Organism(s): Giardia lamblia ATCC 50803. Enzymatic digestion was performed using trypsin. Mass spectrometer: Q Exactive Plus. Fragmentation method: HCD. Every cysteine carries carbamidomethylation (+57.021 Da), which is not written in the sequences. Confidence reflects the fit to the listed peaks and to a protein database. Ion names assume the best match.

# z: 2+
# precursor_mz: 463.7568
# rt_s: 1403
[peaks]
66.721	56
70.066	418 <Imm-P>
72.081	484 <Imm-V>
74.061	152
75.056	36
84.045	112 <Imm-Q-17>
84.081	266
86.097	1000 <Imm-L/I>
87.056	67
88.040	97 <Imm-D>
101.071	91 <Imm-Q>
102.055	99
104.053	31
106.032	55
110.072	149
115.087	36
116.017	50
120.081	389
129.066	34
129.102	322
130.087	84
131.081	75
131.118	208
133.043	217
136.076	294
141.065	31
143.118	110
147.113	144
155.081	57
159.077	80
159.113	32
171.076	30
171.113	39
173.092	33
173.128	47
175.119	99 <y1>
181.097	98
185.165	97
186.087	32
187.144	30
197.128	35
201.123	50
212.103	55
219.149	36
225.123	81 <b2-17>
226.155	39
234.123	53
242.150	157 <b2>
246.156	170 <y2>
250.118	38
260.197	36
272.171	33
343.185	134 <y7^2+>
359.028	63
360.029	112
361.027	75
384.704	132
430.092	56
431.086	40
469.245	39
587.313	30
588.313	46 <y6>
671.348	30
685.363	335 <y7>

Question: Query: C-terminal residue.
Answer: Arginine (R).

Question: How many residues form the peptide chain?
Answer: 9 amino acid residues.

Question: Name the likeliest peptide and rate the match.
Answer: LQPGVADAR 95%

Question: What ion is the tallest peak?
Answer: m/z 86.097, ion Imm-L/I, the immonium ion of leucine or isoleucine.

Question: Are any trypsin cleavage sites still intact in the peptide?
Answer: Missed cleavages: none.

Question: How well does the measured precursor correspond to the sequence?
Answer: The theoretical value, m/z 463.7563, yields a relative error of +1.0 ppm.